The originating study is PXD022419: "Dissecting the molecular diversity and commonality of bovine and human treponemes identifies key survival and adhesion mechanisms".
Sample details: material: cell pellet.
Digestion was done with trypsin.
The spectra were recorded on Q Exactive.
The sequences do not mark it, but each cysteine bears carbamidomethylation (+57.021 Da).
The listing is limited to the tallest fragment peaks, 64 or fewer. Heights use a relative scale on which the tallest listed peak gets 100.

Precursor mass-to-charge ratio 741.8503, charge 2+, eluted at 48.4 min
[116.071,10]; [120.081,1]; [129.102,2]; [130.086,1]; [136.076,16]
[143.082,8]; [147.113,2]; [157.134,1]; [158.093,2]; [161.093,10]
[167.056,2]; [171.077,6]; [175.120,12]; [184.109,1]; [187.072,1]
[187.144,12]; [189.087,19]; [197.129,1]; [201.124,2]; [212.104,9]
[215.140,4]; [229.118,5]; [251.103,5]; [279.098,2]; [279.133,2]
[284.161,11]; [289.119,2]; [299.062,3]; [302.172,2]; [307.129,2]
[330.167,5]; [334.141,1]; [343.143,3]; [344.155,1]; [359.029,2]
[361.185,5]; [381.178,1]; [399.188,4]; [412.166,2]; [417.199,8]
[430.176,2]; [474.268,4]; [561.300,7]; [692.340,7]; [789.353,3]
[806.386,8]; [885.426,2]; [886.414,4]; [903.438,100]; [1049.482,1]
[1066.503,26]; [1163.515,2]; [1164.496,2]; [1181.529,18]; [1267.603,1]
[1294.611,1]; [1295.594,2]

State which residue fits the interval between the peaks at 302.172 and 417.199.
The gap equals 115.027 and corresponds to aspartate (D), which has a residue mass of 115.027.

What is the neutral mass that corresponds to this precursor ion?
That works out to 1481.686 Da: (m/z − 1.00728) × 2.

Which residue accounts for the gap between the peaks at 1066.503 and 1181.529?
Peak-to-peak difference 115.026; matches aspartate (D), residue mass 115.027.

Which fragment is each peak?
175.12: y1, 361.19: y3, 474.27: y4, 561.30: y5, 692.34: y6, 806.39: y7, 903.44: y8, 1066.50: y9, 1181.53: y10, 1294.61: y11, 189.09: b2, 302.17: b3, 417.20: b4, 158.09: y1-NH3, 344.16: y3-NH3, 789.35: y7-NH3, 885.43: y8-H2O, 886.41: y8-NH3, 1049.48: y9-NH3, 1163.52: y10-H2O, 1164.50: y10-NH3, 171.08: b2-H2O, 284.16: b3-H2O, 399.19: b4-H2O, 161.09: a2, 184.11: int PN-CO, 187.07: int GE, 187.14: int TL-CO, 197.13: int TL-H2O, 201.12: int SL, 212.10: int PN, 215.14: int TL, 229.12: int LD, 251.10: int DY-CO, 279.10: int DY, 330.17: int TLD, 343.14: int PNM, 430.18: int PNMS, 136.08: immonium Y

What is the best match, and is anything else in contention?
STLDYPNMSLGER
Confidence: 99%

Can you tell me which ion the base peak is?
m/z 903.438, ion y8, the last 8 residues (PNMSLGER), charge 1+.

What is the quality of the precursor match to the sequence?
We calculate m/z 741.8483, so the error is +2.7 ppm.

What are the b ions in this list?
b2, b3 and b4.

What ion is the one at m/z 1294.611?
That peak, m/z 1294.611, is y11: the last 11 residues (LDYPNMSLGER), charge 1+.